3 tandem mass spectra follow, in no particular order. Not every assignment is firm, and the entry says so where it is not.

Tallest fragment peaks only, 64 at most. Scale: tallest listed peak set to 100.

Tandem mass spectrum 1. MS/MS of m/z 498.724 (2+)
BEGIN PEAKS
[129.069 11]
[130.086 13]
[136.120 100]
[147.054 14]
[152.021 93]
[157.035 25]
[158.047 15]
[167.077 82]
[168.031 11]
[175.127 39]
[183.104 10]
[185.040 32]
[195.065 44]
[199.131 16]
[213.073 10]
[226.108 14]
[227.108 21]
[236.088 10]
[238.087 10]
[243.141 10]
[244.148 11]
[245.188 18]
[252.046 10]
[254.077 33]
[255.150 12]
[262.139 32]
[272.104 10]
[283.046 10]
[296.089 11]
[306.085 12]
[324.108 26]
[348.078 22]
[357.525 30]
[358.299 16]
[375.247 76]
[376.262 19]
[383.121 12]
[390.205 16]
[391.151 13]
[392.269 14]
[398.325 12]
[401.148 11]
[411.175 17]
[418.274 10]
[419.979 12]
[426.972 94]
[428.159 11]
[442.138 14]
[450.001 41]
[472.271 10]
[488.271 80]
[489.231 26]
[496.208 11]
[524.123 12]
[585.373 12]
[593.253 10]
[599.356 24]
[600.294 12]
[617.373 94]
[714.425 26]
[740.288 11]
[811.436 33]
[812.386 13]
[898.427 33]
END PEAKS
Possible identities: unidentified

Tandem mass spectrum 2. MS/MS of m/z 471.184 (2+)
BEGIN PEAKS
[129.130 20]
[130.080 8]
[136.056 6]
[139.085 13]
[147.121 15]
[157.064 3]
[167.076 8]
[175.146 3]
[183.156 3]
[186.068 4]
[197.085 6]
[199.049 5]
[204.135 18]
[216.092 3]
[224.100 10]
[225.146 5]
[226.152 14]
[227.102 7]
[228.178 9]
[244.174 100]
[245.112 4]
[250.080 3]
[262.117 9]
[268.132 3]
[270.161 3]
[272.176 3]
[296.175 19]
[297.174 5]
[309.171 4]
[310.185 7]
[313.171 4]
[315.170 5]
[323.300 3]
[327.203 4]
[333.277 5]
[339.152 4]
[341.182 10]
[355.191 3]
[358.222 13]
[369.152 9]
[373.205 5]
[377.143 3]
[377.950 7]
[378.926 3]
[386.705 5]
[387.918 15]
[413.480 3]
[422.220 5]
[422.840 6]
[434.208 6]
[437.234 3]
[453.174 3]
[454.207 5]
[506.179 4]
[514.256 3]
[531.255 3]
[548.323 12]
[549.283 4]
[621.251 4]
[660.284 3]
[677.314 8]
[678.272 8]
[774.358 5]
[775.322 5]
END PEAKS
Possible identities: no peptide assigned

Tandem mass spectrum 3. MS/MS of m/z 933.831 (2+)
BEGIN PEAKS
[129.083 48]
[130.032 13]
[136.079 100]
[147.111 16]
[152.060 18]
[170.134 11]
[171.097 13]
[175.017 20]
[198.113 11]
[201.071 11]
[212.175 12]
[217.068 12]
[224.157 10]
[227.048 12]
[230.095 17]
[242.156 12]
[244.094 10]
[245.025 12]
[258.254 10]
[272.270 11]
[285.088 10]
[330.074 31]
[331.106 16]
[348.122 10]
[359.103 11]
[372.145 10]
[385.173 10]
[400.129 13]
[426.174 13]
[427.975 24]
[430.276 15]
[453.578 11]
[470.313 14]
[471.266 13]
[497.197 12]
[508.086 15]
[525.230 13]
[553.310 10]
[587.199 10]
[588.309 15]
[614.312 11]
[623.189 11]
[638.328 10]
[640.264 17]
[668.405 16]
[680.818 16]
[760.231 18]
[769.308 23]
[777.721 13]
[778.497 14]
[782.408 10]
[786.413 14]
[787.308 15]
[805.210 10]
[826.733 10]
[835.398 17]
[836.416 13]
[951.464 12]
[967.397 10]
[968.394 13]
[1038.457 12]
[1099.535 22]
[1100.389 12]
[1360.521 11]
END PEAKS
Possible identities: no reliable match

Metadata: Sample source (organism): Mus musculus. Analysis was carried out on Orbitrap Fusion Lumos.